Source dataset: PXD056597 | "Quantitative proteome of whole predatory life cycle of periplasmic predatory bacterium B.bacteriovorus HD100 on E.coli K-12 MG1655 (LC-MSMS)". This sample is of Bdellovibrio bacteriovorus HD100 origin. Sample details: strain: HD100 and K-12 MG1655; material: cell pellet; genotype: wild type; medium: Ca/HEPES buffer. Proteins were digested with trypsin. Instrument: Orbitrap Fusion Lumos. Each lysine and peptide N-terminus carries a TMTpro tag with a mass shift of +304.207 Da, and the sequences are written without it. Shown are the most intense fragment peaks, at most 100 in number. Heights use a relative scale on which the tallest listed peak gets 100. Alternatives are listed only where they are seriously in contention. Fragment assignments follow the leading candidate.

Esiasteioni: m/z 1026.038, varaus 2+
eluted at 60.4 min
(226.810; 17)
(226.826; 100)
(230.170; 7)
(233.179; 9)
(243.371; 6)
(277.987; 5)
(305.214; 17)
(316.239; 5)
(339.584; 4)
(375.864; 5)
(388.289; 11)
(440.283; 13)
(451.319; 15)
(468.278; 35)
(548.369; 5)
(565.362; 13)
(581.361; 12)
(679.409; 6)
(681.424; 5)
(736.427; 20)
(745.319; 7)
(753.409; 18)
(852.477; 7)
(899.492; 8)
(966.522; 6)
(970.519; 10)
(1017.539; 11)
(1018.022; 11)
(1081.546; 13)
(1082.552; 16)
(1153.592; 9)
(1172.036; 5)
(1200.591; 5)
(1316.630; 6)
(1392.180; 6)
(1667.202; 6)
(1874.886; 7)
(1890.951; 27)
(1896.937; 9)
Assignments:
  305.214 whole tag
  440.283 a1+
  451.319 y1+
  468.278 b1+
  565.362 y2+
  581.361 b2+
  679.409 y3+
  736.427 y4+
  753.409 b4+
  852.477 b5+
  899.492 y5+
  966.522 b6+
  970.519 y6+
  1081.546 b7+
  1082.552 b7+ M+1
Top candidate: YLGDVNDAYGNNK
Certainty: confident
Mods: only the fixed ones | Cleavages seen: 11 of 12 | Protein match: YceI protein (yceI, Q6MP59) | Location: 139-151 | Taxon: Bdellovibrio bacteriovorus | Measured neutral mass: 2050.061 Da